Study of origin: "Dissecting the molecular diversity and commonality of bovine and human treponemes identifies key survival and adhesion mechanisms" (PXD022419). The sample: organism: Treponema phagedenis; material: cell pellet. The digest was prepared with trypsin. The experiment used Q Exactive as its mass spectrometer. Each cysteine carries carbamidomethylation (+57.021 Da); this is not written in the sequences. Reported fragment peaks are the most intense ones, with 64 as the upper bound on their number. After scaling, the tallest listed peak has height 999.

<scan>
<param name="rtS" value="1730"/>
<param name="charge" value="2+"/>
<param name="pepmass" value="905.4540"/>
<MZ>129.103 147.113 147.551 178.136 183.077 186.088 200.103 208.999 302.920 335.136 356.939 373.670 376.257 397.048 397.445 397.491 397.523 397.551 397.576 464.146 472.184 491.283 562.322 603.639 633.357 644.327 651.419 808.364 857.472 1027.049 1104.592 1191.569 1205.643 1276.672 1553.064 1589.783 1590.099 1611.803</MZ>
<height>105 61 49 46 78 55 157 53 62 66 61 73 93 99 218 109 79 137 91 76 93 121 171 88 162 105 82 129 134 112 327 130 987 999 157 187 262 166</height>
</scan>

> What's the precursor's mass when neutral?
In daltons, 1808.893, from (m/z − 1.00728) × 2.

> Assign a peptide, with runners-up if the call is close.
AQGNYATTEQIAADTKK - firm

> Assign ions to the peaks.
  1276.672 y12
  1205.643 y11
  1104.592 y10
  562.322 y5
  633.357 y6
  200.103 b2
  857.472 y8-NH3
  491.283 y4
  129.103 y1-H2O
  376.257 y3
  183.077 b2-NH3
  335.136 int. GNY
  147.113 y1
  186.088 int. QG